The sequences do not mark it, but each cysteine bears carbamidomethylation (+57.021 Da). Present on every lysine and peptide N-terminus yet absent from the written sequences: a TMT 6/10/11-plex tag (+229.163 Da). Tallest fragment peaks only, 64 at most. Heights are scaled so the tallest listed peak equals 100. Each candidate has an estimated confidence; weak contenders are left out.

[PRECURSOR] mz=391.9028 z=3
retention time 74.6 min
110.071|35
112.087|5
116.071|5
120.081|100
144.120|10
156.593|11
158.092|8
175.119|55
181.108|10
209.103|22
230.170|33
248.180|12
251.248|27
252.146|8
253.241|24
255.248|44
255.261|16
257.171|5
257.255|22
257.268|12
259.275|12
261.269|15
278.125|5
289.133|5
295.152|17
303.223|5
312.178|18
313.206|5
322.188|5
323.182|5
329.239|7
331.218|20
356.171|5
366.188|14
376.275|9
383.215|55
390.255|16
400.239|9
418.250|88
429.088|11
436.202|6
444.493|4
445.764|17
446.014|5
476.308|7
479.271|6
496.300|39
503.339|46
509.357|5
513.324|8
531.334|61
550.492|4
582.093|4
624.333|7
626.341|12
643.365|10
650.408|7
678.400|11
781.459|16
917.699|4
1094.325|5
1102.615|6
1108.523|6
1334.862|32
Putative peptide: TSLFIAHR
Probability: 0.99
Mods: only the fixed ones
Molecular formula: C51[13C]4H89N14[15N]O13
Mass error: -0.3 ppm
Explained intensity: 65%
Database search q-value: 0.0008
Source protein: Iron-sulfur clusters transporter ABCB7, mitochondrial (A0A3Q2DCJ0)
Measured neutral mass: 1172.687 Da
Residues the ladder does not order: none
Annotated peaks: 110.071 is Imm-H; 112.087 is Imm-R-NH3; 120.081 is Imm-F; 156.593 is y2 2+; 158.092 is y1-NH3; 175.119 is y1; 181.108 is int(AH-CO); 209.103 is int(AH); 230.170 is intact tag; 295.152 is y2-NH3; 303.223 is a1; 312.178 is y2; 322.188 is y5 2+; 331.218 is b1; 366.188 is y3-NH3; 383.215 is y3; 390.255 is a2; 400.239 is b2-H2O; 418.250 is b2; 479.271 is y4-NH3; 496.300 is y4; 503.339 is a3; 513.324 is b3-H2O; 531.334 is b3; 626.341 is y5-NH3; 643.365 is y5; 650.408 is a4; 678.400 is b4

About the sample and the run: Source organism: Cyprinodon variegatus. Sample conditions: run type: fraction series; material: liver; sex: male; TMT mix: 5 ethinyl estradiol 100 ng/L pools and 5 solvent control (DMSO) pools; time: 7 days exposure. Cleavage enzyme: trypsin. The peptides were measured on LTQ Orbitrap Elite.